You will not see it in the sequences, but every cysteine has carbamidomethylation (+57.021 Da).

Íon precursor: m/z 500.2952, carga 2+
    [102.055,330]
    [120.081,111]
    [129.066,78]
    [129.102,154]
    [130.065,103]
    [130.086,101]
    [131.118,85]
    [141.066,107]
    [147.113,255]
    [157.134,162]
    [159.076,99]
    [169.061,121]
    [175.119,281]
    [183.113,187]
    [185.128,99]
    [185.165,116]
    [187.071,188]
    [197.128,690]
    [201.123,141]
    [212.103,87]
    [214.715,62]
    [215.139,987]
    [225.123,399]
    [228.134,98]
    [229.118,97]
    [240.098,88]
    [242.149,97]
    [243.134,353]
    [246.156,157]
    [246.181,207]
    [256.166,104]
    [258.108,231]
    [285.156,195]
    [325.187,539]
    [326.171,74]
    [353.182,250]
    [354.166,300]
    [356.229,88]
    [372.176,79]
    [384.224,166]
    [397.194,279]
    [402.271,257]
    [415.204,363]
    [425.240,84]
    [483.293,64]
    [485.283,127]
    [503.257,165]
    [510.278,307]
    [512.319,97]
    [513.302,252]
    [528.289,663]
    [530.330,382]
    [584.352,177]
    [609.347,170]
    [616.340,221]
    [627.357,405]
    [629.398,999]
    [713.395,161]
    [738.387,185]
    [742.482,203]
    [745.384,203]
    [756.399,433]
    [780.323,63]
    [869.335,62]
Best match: EGAIVQGVVK
Estimated probability: 0.99
Mods: none; Elemental formula: C44H78N12O14; Calculated monoisotopic mass: 998.5760 Da; Mass error: -0.2 ppm; Share of listed intensity explained: 33%; Bonds covered: 7 of 9; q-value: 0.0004; Precursor neutral mass: 998.576 Da; Order not shown by the fragments: E1-G2, G7-V8
Marked peaks: 629.398 (y6), 530.330 (y5), 102.055 (a1), 402.271 (y4), 147.113 (y1), 513.302 (y5-NH3), 353.182 (b4-H2O), 258.108 (b3), 246.181 (y2), 742.482 (y7), 285.156 (internal VQG), 187.071 (b2), 384.224 (internal VQGV), 129.102 (y1-H2O), 169.061 (b2-H2O), 256.166 (internal GVV), 130.086 (y1-NH3), 159.076 (a2), 242.149 (internal GAI), 240.098 (b3-H2O)

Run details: The digest was prepared with trypsin. Instrument of acquisition: Q Exactive HF.